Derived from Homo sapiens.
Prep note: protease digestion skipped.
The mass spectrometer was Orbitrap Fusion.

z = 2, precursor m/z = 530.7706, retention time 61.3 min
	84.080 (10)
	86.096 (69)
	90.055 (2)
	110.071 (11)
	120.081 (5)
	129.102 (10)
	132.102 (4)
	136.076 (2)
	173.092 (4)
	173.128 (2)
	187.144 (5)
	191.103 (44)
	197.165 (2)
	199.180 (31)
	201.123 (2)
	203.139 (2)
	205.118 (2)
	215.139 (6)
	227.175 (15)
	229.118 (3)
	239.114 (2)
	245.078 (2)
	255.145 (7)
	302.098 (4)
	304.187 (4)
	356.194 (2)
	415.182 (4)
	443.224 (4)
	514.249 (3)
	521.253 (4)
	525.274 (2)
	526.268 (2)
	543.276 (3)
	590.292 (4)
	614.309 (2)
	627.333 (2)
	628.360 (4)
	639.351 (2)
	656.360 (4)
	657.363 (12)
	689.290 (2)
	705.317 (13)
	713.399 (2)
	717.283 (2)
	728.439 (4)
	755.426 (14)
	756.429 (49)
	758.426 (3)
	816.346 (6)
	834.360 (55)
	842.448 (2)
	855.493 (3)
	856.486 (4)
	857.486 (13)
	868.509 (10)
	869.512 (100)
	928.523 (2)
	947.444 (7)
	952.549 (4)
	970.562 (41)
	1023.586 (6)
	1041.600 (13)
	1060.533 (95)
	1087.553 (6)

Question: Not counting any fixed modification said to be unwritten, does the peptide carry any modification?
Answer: None.

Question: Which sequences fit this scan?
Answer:
1) LIEDFSTHV 99%

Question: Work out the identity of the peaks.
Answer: {"1060.533": "precursor", "86.096": "immonium L/I", "834.360": "y7", "199.180": "a2", "227.175": "b2", "705.317": "y6", "110.071": "immonium H", "255.145": "y2", "947.444": "y8", "816.346": "y7-H2O", "120.081": "immonium F", "590.292": "y5", "443.224": "y4", "356.194": "y3"}

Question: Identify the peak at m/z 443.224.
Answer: The ion y4 accounts for m/z 443.224: the last 4 residues (STHV), charge 1+.